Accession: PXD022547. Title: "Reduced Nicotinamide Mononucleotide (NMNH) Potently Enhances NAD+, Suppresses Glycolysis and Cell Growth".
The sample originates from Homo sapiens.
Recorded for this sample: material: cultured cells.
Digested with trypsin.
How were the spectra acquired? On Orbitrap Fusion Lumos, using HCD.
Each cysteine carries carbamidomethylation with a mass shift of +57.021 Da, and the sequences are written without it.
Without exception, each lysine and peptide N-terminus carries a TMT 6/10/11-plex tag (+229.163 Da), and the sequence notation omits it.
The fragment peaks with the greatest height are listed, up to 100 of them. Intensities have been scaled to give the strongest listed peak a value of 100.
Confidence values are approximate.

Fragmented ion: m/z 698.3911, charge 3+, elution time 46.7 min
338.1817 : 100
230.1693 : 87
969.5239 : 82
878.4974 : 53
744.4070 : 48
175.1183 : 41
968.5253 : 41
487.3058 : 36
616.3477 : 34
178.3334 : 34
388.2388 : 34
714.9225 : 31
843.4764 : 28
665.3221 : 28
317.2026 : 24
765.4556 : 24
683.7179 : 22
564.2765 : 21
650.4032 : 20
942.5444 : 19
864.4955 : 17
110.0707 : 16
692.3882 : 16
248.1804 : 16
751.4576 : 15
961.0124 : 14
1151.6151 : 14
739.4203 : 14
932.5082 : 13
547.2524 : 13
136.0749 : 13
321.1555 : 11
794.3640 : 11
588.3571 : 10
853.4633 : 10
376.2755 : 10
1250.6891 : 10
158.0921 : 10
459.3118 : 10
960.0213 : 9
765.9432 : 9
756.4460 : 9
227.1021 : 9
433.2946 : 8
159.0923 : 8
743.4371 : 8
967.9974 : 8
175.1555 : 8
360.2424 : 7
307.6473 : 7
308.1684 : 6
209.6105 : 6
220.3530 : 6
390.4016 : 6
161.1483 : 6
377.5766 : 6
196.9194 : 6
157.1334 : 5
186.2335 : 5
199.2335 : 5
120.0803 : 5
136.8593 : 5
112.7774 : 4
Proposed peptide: SAVEQVVKETPEYR
Confidence in the match: 0.99
Elemental formula: C87[13C]8H155N21[15N]2O29
Calculated monoisotopic mass: 2092.1570 Da
Precursor error: -2.6 ppm
Share of listed intensity explained: 66%
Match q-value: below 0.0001
Taxon: Homo sapiens
Observed mass: 2092.151 Da
Order taken from the database: P11-E12
Matched peaks:
| m/z | ion |
|---|---|
| 338.1817 | y2+ |
| 230.1693 | cleaved tag |
| 878.4974 | b12++ |
| 744.4070 | b5+ |
| 175.1183 | y1+ |
| 487.3058 | b3+ |
| 616.3477 | b4+ |
| 388.2388 | b2+ |
| 714.9225 | b9++ |
| 843.4764 | b6+ |
| 665.3221 | y5+ |
| 317.2026 | b1+ |
| 765.4556 | b10++ |
| 564.2765 | y4+ |
| 650.4032 | b8++ |
| 942.5444 | b7+ |
| 692.3882 | prec-H2O+++ |
| 1151.6151 | y7+ |
| 739.4203 | y10++ |
| 547.2524 | y4-NH3+ |
| 136.0749 | immonium Y |
| 321.1555 | y2-NH3+ |
| 794.3640 | y6+ |
| 588.3571 | a4+ |
| 853.4633 | y12++ |
| 1250.6891 | y8+ |
| 158.0921 | y1-NH3+ |
| 459.3118 | a3+ |
| 960.0213 | b13++ |
| 756.4460 | b10-H2O++ |
| 227.1021 | internal PE |
| 360.2424 | a2+ |